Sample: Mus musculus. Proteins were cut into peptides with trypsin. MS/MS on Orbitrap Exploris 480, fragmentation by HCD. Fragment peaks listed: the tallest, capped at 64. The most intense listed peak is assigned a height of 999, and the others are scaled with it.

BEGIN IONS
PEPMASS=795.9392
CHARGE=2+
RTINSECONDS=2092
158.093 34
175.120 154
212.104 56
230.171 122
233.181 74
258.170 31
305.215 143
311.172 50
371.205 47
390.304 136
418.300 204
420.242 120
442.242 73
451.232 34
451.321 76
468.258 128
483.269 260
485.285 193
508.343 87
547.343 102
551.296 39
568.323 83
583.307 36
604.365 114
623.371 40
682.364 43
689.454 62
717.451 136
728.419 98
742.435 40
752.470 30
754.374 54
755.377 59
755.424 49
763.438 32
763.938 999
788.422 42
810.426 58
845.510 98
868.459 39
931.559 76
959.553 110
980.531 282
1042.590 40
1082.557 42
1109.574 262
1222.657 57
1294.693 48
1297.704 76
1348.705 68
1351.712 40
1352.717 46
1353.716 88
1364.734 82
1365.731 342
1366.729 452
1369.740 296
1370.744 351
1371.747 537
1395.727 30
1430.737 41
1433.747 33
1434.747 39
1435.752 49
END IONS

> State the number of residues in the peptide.
Peptide length = 11 residues.

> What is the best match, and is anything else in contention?
(tmtpro)-IEGIQNM(ox)PNVR (almost certain, 99%)

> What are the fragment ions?
  175.120 y1
  485.285 y4
  418.300 b1
  547.343 b2
  604.365 b3
  717.451 b4
  845.510 b5
  959.553 b6
  158.093 y1-NH3
  371.205 y3-NH3
  468.258 y4-NH3
  568.323 y5-CH4SO
  682.364 y6-CH4SO
  810.426 y7-CH4SO
  980.531 y9-CH4SO
  1109.574 y10-CH4SO
  1042.590 b7-CH4SO
  390.304 a1
  689.454 a4
  931.559 a6
  763.938 precursor-CH4SO++
  305.215 whole tag

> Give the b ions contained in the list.
b1, b2, b3, b4, b5 and b6.

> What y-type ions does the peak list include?
y1 and y4.